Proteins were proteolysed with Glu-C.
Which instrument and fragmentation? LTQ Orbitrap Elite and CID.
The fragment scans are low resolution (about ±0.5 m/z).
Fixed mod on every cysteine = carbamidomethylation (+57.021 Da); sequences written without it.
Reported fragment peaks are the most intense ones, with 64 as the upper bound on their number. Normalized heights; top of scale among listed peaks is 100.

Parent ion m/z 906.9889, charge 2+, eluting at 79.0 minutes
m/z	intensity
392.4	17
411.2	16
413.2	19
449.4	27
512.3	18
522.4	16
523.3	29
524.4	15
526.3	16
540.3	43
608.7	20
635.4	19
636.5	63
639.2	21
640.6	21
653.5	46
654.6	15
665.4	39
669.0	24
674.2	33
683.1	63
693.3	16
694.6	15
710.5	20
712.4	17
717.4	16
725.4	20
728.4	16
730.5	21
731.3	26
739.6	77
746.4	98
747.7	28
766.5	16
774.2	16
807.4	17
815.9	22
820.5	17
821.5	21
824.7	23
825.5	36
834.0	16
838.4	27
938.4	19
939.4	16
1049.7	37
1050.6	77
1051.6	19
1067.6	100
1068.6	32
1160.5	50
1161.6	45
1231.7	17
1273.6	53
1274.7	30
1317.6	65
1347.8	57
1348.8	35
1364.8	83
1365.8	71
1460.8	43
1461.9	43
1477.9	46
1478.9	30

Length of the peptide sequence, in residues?
Residues: 17.

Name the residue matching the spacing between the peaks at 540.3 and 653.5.
For a gap of 113.2, the match is leucine or isoleucine (L/I), with residue mass 113.1.

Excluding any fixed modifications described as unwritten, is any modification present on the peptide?
No, there is none to report.

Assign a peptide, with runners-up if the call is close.
QAKVILGQNDPTVISTE, near certain

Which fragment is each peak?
[(449.4, "y4"), (746.4, "y7"), (1160.5, "y11"), (1273.6, "y12"), (807.4, "y15++"), (540.3, "b5"), (653.5, "b6"), (710.5, "b7"), (838.4, "b8"), (1067.6, "b10"), (1364.8, "b13"), (683.1, "b13++"), (1477.9, "b14"), (739.6, "b14++"), (728.4, "y7-H2O"), (522.4, "b5-H2O"), (523.3, "b5-NH3"), (635.4, "b6-H2O"), (636.5, "b6-NH3"), (820.5, "b8-H2O"), (821.5, "b8-NH3"), (1050.6, "b10-NH3"), (1347.8, "b13-NH3"), (1460.8, "b14-NH3"), (512.3, "a5"), (654.6, "b6 iso1"), (1051.6, "b10-NH3 iso1"), (1068.6, "b10 iso1"), (1161.6, "y11 iso1"), (1274.7, "y12 iso1"), (1348.8, "b13-NH3 iso1"), (1365.8, "b13 iso1"), (1461.9, "b14-NH3 iso1"), (1478.9, "b14 iso1")]